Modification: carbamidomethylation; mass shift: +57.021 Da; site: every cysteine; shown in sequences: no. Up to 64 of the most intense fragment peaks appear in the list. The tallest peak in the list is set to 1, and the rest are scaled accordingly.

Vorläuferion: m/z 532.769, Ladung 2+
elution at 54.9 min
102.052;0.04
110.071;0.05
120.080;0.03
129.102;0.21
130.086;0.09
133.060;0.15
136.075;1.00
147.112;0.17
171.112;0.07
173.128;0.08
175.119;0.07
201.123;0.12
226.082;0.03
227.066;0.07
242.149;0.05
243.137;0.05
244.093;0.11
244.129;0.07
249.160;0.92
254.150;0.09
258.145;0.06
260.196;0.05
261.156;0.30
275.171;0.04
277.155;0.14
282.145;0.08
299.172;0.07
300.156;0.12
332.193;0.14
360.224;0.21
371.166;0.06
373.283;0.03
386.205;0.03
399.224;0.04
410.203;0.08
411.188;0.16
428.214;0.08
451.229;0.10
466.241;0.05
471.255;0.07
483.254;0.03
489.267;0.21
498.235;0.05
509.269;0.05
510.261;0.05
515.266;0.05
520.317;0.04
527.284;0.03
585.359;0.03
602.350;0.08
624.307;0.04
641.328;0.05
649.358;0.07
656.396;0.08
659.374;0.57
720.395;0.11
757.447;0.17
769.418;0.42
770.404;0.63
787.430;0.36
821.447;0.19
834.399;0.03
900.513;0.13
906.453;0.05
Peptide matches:
1) DQTAEM(ox)LLK (very likely)
Modifications: oxidation on M6 | Monoisotopic mass: 1063.5220 Da | Matched intensity: 16% | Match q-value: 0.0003 | Source protein: Succinate--CoA ligase [ADP-forming] subunit beta, mitochondrial (g.31321, A0A1B6FWG5) | Position in protein: 221-229 | Precursor neutral mass: 1063.523 Da | Order not shown by the fragments: D1-Q2
Ions assigned: 129.102 y1-H2O, 130.086 y1-NH3, 147.112 y1, 226.082 b2-H2O, 227.066 b2-NH3, 244.093 b2, 260.196 y2, 373.283 y3, 520.317 y4, 585.359 y5-CH4SO, 649.358 y5, 656.396 y6-CH4SO, 720.395 y6, 757.447 y7-CH4SO, 821.447 y7
Apparently also in the isolation window: YLQGIEVNK/2 at m/z 532.29, with 261.156 y2, 277.155 b2, 360.224 y3, 489.267 y4, 602.350 y5, 659.374 y6, 787.430 y7, 900.513 y8

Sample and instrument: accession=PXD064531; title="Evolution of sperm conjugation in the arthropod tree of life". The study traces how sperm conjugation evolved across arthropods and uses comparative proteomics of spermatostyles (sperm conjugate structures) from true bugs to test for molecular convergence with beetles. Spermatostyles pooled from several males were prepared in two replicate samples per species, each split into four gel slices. The digest was prepared with trypsin. The instrument used was Orbitrap Fusion Lumos.